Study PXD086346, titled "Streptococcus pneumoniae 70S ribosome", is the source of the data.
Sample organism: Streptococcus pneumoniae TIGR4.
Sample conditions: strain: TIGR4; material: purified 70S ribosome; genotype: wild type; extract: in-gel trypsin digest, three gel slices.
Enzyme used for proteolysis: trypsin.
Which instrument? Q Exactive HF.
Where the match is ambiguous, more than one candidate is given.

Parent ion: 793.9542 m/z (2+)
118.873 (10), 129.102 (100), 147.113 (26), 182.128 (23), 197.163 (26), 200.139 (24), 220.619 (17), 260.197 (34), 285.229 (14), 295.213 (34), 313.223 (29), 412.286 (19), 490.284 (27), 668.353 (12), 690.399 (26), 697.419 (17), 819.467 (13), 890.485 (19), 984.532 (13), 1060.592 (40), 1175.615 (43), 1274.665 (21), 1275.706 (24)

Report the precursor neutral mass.
Neutral mass = 2 × (m/z − 1.00728) = 1585.894 Da.

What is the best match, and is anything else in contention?
1. KAIVDGLAESITELK [99%]

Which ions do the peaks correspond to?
{"y1": 147.11, "y2": 260.20, "y4": 490.28, "y6": 690.40, "y8": 890.49, "y10": 1060.59, "y11": 1175.62, "y12": 1274.67, "b2": 200.14, "b3": 313.22, "b4": 412.29, "b7": 697.42, "b10": 984.53, "y1-H2O": 129.10, "b2-H2O": 182.13, "b3-H2O": 295.21, "a3": 285.23}

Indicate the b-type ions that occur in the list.
b2, b3, b4, b7 and b10.

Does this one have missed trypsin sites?
1; cleavage was missed after K1.

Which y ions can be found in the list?
y1, y2, y4, y6, y8, y10, y11 and y12.

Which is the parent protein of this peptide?
SPFH domain/Band 7 family (SP_2156, A0A0H2US83), residues 200 to 214.